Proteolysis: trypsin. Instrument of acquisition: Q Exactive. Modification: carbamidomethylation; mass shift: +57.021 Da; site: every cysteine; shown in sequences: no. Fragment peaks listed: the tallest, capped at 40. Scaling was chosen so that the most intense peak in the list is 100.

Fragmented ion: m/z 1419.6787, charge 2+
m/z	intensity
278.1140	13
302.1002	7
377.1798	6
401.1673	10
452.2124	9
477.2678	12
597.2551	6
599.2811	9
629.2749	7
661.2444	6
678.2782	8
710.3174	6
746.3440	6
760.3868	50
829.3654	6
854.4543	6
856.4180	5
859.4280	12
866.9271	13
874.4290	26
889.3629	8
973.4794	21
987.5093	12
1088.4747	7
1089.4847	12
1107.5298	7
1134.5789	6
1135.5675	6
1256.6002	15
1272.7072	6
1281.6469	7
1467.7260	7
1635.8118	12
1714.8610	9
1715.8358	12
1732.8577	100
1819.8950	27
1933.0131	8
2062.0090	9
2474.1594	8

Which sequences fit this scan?
1) YNVGDEVELSPPAGEFFLNPADTSAAK	confident, 99%

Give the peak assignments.
278.1140 = b2; 302.1002 = internal GDE; 377.1798 = b3; 401.1673 = internal VGDE; 452.2124 = internal PPAGE; 477.2678 = y5; 599.2811 = internal PPAGEF; 661.2444 = b6-17; 678.2782 = b6; 760.3868 = y8; 856.4180 = y9-18; 866.9271 = y17(2+); 874.4290 = y9; 889.3629 = b8-17; 987.5093 = y10; 1088.4747 = b10-18; 1089.4847 = b10-17; 1134.5789 = y11; 1281.6469 = y12; 1467.7260 = y14; 1635.8118 = y16; 1714.8610 = y17-18; 1715.8358 = y17-17; 1732.8577 = y17; 1819.8950 = y18; 2062.0090 = y20

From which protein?
nitric oxide dioxygenase (FUG_LOCUS72955, A0A2H3GE14, Gibberella zeae), residues 252 to 278.

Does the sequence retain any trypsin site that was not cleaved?
No site was missed.